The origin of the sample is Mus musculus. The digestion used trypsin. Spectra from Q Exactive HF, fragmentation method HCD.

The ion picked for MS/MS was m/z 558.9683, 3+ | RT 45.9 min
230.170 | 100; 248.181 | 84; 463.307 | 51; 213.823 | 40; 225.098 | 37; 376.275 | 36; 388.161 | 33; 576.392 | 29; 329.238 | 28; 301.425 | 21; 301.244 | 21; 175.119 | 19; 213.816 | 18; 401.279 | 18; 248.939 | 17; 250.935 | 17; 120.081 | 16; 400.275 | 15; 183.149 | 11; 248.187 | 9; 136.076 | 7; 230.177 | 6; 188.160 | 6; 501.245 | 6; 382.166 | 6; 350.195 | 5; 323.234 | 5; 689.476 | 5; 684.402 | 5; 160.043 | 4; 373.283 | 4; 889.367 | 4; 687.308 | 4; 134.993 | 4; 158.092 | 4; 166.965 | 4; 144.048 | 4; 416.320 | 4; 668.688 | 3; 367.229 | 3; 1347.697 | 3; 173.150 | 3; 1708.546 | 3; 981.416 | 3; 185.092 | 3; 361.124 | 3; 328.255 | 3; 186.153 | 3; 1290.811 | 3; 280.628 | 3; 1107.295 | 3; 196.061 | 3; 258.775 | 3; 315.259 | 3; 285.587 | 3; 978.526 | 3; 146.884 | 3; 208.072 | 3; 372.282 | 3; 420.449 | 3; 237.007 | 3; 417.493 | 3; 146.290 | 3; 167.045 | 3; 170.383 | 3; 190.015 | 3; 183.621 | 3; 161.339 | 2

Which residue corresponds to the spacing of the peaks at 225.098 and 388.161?
For a gap of 163.063, the match is tyrosine (Y), with residue mass 163.063.

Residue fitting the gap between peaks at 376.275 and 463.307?
The gap equals 87.032 and corresponds to serine (S), which has a residue mass of 87.032.

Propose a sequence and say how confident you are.
SHYLADSDPLISK(+229.16) [99%]

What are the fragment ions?
376.28 = y1; 463.31 = y2; 576.39 = y3; 689.48 = y4; 225.10 = b2; 388.16 = b3; 501.25 = b4; 687.31 = b6; 889.37 = b8; 136.08 = imm Y; 230.17 = cleaved tag

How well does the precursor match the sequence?
The calculated m/z comes out at 558.9682, for an error of +0.2 ppm.

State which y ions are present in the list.
y1, y2, y3 and y4.